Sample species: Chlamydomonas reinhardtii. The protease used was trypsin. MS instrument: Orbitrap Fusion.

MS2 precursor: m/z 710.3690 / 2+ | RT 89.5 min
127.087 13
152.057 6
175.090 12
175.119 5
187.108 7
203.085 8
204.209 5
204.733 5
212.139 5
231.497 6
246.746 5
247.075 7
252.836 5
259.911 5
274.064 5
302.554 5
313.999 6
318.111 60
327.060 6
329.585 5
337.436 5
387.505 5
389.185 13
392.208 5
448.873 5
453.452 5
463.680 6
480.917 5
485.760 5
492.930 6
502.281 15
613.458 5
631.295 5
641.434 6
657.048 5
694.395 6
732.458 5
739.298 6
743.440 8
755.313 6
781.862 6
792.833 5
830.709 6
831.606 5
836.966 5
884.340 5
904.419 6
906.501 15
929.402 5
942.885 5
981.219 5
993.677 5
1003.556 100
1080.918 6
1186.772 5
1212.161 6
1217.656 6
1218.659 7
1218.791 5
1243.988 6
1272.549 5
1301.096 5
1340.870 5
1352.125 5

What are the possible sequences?
1. AMDVPYQVELVR: near certain, 99%

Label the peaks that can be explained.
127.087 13 unknown
152.057 6 unknown
175.090 12 a2
175.119 5 y1
187.108 7 unknown
203.085 8 b2
204.209 5 unknown
204.733 5 unknown
212.139 5 unknown
231.497 6 unknown
246.746 5 unknown
247.075 7 internal-MD
252.836 5 unknown
259.911 5 unknown
274.064 5 unknown
302.554 5 unknown
313.999 6 unknown
318.111 60 b3
327.060 6 unknown
329.585 5 unknown
337.436 5 unknown
387.505 5 unknown
389.185 13 unknown
392.208 5 unknown
448.873 5 unknown
453.452 5 unknown
463.680 6 unknown
480.917 5 unknown
485.760 5 unknown
492.930 6 unknown
502.281 15 y8++
613.458 5 unknown
631.295 5 unknown
641.434 6 unknown
657.048 5 unknown
694.395 6 unknown
732.458 5 unknown
739.298 6 unknown
743.440 8 y6
755.313 6 unknown
781.862 6 unknown
792.833 5 unknown
830.709 6 unknown
831.606 5 unknown
836.966 5 unknown
884.340 5 unknown
904.419 6 b8
906.501 15 y7
929.402 5 unknown
942.885 5 unknown
981.219 5 unknown
993.677 5 unknown
1003.556 100 y8
1080.918 6 unknown
1186.772 5 unknown
1212.161 6 unknown
1217.656 6 y10
1218.659 7 y10 isotope
1218.791 5 unknown
1243.988 6 unknown
1272.549 5 unknown
1301.096 5 unknown
1340.870 5 unknown
1352.125 5 unknown

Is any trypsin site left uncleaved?
None.

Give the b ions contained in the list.
b2, b3 and b8.

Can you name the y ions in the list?
y1, y6, y7, y8 and y10.